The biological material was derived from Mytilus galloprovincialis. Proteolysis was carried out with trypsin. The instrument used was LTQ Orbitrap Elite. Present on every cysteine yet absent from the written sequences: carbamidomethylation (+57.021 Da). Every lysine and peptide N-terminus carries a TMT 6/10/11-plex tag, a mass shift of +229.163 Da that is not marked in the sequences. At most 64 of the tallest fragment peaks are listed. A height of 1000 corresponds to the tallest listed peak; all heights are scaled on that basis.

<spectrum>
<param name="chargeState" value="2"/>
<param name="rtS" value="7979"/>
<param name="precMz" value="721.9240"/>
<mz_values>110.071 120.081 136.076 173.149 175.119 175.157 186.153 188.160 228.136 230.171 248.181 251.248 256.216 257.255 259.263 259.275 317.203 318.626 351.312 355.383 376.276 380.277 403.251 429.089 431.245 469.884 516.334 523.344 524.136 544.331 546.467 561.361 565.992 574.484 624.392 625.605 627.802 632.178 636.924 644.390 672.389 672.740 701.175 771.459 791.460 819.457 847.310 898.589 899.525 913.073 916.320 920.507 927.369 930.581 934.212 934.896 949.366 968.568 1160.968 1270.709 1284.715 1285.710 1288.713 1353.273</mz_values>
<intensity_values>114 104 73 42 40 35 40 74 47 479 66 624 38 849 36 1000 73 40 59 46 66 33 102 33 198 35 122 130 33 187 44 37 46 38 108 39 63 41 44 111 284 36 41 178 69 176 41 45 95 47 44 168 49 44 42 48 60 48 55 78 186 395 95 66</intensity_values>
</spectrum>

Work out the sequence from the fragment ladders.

The precursor m/z of 721.9240 at charge 2+ translates to a neutral mass of 1441.833 Da.

Series: y; read from: C-terminus; start: water plus a proton (19.018):
y1 376.276: +357.258 = K(+229.16)
y2 523.344: +147.068 = F
y3 624.392: +101.048 = T
y4 771.459: +147.067 = F
y5 899.525: +128.066 = Q
From the last y ion to the intact peptide (MH+): 543.32 = possibly Q + W, after taking off the terminal +229.16

b series | from N-terminus | start H+ (1.007):
b1 317.203: +316.196 = S with the terminal +229.16
b2 431.245: +114.042 = N
b3 544.331: +113.086 = L/I
b4 672.389: +128.058 = Q
b5 819.457: +147.068 = F
b6 920.507: +101.050 = T
What is left from the last b ion to MH+ less water: 504.32 = possibly F + K(+229.16)

SNLQFTFK matches; calculated mass 1441.833 Da. These steps cannot tell L from I.

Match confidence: confident
Annotated peaks:
- cleaved tag, 230.171
- b4, 672.389
- b2, 431.245
- b3, 544.331
- y4, 771.459
- b5, 819.457
- b6, 920.507
- y2, 523.344
- a3, 516.334
- a4, 644.390
- y3, 624.392
- imm(F), 120.081
- a2, 403.251
- y5, 899.525
- b1, 317.203
- a5, 791.460
- y1, 376.276